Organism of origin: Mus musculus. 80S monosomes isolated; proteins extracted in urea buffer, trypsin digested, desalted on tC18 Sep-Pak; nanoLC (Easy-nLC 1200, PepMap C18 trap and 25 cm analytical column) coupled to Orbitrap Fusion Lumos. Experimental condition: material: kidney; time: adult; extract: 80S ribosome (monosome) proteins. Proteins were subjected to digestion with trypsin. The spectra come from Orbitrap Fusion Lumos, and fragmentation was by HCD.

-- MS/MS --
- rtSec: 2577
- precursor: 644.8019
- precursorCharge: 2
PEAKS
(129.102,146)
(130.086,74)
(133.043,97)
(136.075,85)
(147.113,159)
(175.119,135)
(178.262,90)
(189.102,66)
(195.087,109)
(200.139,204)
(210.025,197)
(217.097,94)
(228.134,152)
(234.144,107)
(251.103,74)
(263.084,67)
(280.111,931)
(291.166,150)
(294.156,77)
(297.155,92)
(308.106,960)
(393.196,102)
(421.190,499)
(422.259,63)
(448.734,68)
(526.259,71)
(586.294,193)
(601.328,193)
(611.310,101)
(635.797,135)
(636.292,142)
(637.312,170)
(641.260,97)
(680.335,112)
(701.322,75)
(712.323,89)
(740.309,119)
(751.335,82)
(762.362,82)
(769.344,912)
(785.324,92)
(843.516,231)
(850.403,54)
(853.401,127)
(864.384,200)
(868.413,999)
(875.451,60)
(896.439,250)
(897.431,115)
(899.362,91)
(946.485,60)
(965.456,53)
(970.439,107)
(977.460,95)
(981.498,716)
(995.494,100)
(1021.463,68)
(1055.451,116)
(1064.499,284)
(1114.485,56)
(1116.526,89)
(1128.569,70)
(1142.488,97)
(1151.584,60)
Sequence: C(+57.02)FIVGADNVGSK + a sodium ion in place of a proton (+21.982 Da) (site open), 0.90
Protein match: Large ribosomal subunit protein uL10 (Rplp0, P14869) | Location: 27-38 | Neutral mass: 1287.589 Da
Assigned peaks: y1 147.113, y2 234.144, y3 291.166, y7 712.323, y8 769.344, y9 868.413, y10 981.498, y11 1128.569, b2 308.106, b3 421.190, b7 785.324, b8 899.362, b10 1055.451, b11 1142.488, y1-H2O 129.102, y1-NH3 130.086, y8-H2O 751.335, y9-H2O 850.403, a1 133.043, a2 280.111, a3 393.196, precursor-H2O++ 635.797, precursor-NH3++ 636.292, int(VGA) 228.134